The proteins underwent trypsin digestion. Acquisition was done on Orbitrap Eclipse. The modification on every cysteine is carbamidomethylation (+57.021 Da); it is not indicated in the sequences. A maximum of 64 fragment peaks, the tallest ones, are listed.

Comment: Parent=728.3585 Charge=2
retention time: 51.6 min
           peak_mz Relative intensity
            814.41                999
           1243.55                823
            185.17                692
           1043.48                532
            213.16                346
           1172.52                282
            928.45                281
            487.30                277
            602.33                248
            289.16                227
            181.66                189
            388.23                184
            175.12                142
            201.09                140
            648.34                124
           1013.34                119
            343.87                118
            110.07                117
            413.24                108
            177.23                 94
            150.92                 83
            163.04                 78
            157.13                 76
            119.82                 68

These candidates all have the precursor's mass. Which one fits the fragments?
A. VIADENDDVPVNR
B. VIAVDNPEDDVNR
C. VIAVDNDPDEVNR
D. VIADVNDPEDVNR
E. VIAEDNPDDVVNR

Option E: VIAEDNPDDVVNR. Totals of matched b and y ions: 8 for A, 6 for B, 6 for C, 6 for D and 12 for E.

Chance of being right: 0.99
Explained peaks: 175.12 y1, 185.17 a2, 201.09 AE internal, 213.16 b2, 289.16 y2, 388.23 y3, 413.24 b4, 487.30 y4, 602.33 y5, 814.41 y7, 928.45 y8, 1043.48 y9, 1172.52 y10, 1243.55 y11